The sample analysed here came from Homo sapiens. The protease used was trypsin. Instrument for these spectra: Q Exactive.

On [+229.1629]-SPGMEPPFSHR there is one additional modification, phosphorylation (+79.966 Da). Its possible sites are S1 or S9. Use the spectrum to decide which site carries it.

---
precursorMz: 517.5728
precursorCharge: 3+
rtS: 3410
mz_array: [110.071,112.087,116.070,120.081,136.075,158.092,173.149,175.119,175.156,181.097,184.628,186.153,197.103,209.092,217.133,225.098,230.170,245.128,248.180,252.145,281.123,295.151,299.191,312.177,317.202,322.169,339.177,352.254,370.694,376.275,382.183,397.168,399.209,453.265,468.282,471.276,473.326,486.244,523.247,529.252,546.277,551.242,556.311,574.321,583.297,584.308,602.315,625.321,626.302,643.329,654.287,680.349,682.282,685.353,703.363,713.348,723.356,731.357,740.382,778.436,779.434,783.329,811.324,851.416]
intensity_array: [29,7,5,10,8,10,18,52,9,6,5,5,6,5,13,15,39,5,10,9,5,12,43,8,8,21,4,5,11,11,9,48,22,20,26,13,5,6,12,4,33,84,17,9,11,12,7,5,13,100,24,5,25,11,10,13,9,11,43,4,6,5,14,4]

The modified residue is S1: [+229.1629]-S[+79.9663]PGMEPPFSHR. The modification must be on S1, not on S9, to fit b1 at 397.168, b3 at 551.242 and y5 at 643.329.

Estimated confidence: 99%
Interpreted peaks: 643.33 y5, 551.24 b3, 175.12 y1, 397.17 b1, 740.38 y6, 230.17 cleaved tag, 546.28 y4, 110.07 immonium H, 682.28 b4, 654.29 a4, 399.21 y3, 322.17 y5 2+, 453.27 b3-H3PO4, 225.10 int(SH), 811.32 b5, 217.13 int(PF-CO), 626.30 y5-NH3, 713.35 b5-H3PO4, 584.31 b4-H3PO4, 295.15 y2-NH3, 523.25 a3, 370.69 y6 2+, 120.08 immonium F, 158.09 y1-NH3, 382.18 y3-NH3, 723.36 y6-NH3, 312.18 y2, 112.09 immonium R-NH3, 197.10 int(SH-CO), 783.33 a5, 245.13 int(PF), 625.32 y5-H2O, 529.25 y9 2+, 851.42 y7-H2O